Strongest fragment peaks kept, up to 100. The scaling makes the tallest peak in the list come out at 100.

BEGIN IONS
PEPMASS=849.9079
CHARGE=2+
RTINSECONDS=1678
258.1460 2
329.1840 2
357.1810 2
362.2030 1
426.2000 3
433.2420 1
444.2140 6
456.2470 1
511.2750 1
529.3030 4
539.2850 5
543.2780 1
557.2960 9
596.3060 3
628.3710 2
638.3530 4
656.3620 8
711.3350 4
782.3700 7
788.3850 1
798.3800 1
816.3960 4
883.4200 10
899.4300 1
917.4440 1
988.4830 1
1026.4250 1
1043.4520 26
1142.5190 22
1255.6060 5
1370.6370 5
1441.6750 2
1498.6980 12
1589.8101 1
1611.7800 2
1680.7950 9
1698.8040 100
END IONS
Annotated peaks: b3+ = 258.15; b4+ = 329.18; LGAD internal = 357.18; y4+ = 362.20; b5-H2O+ = 426.20; y5+ = 433.24; b5+ = 444.21; a6+ = 529.30; b6-H2O+ = 539.29; b6+ = 557.30; y6+ = 596.31; a7+ = 628.37; b7-H2O+ = 638.35; b7+ = 656.36; y7+ = 711.34; y8+ = 782.37; b8-H2O+ = 798.38; b8+ = 816.40; y9+ = 883.42; b9-H2O+ = 899.43; b9+ = 917.44; b10+ = 988.48; y10-NH3+ = 1026.43; y10+ = 1043.45; y11+ = 1142.52; y12+ = 1255.61; y13+ = 1370.64; y14+ = 1441.68; y15+ = 1498.70; y16+ = 1611.78; precursor+ = 1698.80
Candidates:
1) SLGADIVC(cam)TADYAGSAK 0.99
Mods: carbamidomethylation on C8 | Chemical formula: C71H115N19O27S | Monoisotopic mass: 1697.7931 Da | Intensity explained: 94% | Bond coverage: 13 of 16 | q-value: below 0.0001 | Observed mass: 1697.801 Da | Order not shown by the fragments: G14-K17

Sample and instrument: This one is from Phytophthora nicotianae. Conditions of this sample: material: zoospore flagella membrane fraction; time: zoospore stage; medium: V8 liquid medium, then 2% water agar for 7 days, zoospores released in water; extract: membrane-enriched (Mem-PER), SDS-PAGE gel band in-gel tryptic digest. The proteins underwent trypsin digestion. The data come from timsTOF Pro.